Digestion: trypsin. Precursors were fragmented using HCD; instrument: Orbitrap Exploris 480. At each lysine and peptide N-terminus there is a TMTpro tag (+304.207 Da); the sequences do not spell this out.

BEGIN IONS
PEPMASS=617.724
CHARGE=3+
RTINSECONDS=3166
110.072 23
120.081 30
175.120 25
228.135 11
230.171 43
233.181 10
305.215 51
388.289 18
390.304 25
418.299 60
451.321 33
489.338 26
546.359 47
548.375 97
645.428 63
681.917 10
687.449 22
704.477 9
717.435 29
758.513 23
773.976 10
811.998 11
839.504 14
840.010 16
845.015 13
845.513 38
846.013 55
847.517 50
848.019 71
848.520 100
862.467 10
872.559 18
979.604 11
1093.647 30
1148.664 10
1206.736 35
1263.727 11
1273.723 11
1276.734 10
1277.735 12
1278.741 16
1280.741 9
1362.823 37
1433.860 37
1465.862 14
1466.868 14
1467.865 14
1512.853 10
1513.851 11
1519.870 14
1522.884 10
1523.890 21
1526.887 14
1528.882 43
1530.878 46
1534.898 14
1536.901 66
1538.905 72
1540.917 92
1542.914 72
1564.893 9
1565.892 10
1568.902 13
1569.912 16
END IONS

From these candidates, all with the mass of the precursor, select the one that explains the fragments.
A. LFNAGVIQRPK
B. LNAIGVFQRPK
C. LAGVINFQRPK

Best fit: C
Per candidate, the matched b and y ions number 6 for A, 8 for B and 16 for C.

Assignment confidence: 0.99
Ions assigned:
y1 451.321
y2 548.375
y3 704.477
y5 979.604
y6 1093.647
y7 1206.736
y9 1362.823
y9²⁺ 681.917
y10 1433.860
y10²⁺ 717.435
b1 418.299
b2 489.338
b3 546.359
b4 645.428
b5 758.513
b6 872.559
y3-NH3 687.449
a1 390.304
AGV internal 228.135
immonium F 120.081
cleaved tag 305.215